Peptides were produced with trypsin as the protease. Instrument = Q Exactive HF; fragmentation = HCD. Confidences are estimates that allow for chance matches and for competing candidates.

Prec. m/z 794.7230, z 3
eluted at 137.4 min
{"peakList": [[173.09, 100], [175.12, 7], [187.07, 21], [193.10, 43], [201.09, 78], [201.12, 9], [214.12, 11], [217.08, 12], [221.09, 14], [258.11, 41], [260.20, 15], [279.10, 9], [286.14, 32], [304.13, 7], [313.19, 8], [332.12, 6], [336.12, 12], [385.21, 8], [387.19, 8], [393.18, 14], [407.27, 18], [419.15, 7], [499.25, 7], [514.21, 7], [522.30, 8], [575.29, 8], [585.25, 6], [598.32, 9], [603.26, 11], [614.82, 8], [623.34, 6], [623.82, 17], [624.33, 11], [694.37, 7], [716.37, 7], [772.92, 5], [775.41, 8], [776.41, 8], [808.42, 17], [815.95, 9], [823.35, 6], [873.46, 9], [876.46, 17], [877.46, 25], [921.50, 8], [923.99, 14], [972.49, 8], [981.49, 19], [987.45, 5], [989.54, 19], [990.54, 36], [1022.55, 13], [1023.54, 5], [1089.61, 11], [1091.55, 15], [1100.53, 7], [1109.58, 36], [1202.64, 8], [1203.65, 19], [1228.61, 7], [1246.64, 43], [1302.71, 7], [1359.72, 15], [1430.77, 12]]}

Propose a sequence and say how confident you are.
AEGYDTDSLAIHSTINATDFIK, high

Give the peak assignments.
260.20 -> y2; 407.27 -> y3; 522.30 -> y4; 623.34 -> y5; 694.37 -> y6; 808.42 -> y7; 921.50 -> y8; 1022.55 -> y9; 1109.58 -> y10; 1246.64 -> y11; 623.82 -> y11++; 1359.72 -> y12; 1430.77 -> y13; 815.95 -> y15++; 873.46 -> y16++; 923.99 -> y17++; 981.49 -> y18++; 1091.55 -> y20++; 201.09 -> b2; 258.11 -> b3; 1228.61 -> y11-H2O; 614.82 -> y11-H2O++; 972.49 -> y18-H2O++; 173.09 -> a2; 193.10 -> internal-GY-CO; 201.12 -> internal-SL; 217.08 -> internal-DT; 221.09 -> internal-GY; 279.10 -> internal-YD; 336.12 -> internal-GYD; 387.19 -> internal-DSLA
Another precursor seems to contribute: DAVVNVITSISNAQR (2+, m/z 793.93): 175.12 -> y1; 187.07 -> b2; 286.14 -> b3; 385.21 -> b4; 499.25 -> b5; 575.29 -> y5; 598.32 -> b6; 775.41 -> y7; 876.46 -> y8; 989.54 -> y9; 1202.64 -> y11